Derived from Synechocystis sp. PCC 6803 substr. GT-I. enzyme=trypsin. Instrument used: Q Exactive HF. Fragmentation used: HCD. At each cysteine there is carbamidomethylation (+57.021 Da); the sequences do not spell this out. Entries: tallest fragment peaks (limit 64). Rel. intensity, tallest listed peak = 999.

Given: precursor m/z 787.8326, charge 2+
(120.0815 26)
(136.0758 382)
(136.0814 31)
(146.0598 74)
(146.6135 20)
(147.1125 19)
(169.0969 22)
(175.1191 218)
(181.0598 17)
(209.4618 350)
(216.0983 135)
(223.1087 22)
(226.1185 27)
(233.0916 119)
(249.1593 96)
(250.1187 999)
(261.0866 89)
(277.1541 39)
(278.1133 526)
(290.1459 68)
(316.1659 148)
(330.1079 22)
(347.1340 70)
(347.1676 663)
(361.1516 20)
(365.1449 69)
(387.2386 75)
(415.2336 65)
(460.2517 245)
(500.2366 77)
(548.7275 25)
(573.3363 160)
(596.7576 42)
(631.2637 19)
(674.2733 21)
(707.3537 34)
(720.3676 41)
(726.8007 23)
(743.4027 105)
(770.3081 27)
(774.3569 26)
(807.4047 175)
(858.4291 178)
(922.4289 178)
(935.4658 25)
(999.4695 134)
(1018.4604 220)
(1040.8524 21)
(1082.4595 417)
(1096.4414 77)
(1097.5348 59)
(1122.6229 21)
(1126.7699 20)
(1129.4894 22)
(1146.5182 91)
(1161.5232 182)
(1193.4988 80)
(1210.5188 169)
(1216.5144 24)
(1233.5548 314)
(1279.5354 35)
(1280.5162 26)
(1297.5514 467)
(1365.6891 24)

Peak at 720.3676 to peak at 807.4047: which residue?
Peak-to-peak difference 87.0371; matches serine (S), residue mass 87.0320.

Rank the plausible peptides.
NYSQCDSM[+15.9949]LIGDR [almost certain]

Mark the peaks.
250.1187 -> a2, 347.1676 -> y3, 278.1133 -> b2, 1297.5514 -> y11, 1082.4595 -> y9, 136.0758 -> imm Y, 1233.5548 -> y11-CH4SO, 460.2517 -> y4, 1018.4604 -> y9-CH4SO, 175.1191 -> y1, 858.4291 -> y8-CH4SO, 922.4289 -> y8, 807.4047 -> y7, 1210.5188 -> y10, 573.3363 -> y5, 216.0983 -> internal SQ, 743.4027 -> y7-CH4SO, 1146.5182 -> y10-CH4SO, 261.0866 -> b2-NH3, 1193.4988 -> y10-NH3, 347.1340 -> b3-H2O, 365.1449 -> b3, 290.1459 -> y2, 596.7576 -> y10-H2O++, 720.3676 -> y6, 1279.5354 -> y11-H2O, 1280.5162 -> y11-NH3

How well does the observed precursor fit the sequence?
A theoretical m/z of 787.8323 puts the error at +0.4 ppm.

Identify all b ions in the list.
b2 and b3.

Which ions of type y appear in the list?
y1, y2, y3, y4, y5, y6, y7, y8, y9, y10 and y11.

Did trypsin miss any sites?
No site was missed.